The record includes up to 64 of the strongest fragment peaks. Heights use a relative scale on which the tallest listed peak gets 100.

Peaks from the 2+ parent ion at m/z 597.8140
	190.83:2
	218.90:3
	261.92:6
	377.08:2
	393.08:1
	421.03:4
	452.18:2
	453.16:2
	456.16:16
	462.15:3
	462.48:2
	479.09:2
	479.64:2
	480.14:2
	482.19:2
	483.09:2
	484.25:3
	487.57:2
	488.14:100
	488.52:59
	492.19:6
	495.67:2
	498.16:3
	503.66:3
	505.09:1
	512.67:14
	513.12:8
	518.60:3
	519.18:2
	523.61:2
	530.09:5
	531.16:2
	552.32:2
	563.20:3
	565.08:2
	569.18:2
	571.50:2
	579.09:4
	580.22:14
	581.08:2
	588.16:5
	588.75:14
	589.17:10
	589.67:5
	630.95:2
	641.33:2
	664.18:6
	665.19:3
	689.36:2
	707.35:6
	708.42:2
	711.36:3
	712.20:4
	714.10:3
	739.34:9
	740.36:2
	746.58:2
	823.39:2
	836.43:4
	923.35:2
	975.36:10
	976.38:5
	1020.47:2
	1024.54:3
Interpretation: [Acetyl]-QTNQQPPALR
How sure: very likely
Close rivals: none in contention
Modified residues: acetylation on the N-terminus | Formula: C50H83N17O17 | Mass error: -1.5 ppm | Intensity explained: 16% | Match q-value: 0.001 | Source protein: Peptide ABC transporter (A4U53_32070, A0A179BCZ7)
Annotated peaks:
- y4, 456.16
- y9^2, 512.67
- prec-18^2, 588.75
- a6, 711.36
- b6, 739.34
- b6 iso1, 740.36
- b7, 836.43
- y9, 1024.54

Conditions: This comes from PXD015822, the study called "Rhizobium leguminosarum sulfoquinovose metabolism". Sampled organism(s): Rhizobium cf. leguminosarum. Whole-cell lysates in SDS buffer, acetone precipitation, urea/thiourea resuspension, TCEP reduction, chloroacetamide alkylation, overnight trypsin digestion, C18 StageTip cleanup; label-free DDA on LTQ Orbitrap Elite. The sample: material: whole cell lysate; treatment: sulfoquinovose. The proteins had been digested by trypsin. Instrument and fragmentation method: LTQ Orbitrap Elite, CID. Fragments were measured at unit resolution, so match them within 0.5 m/z.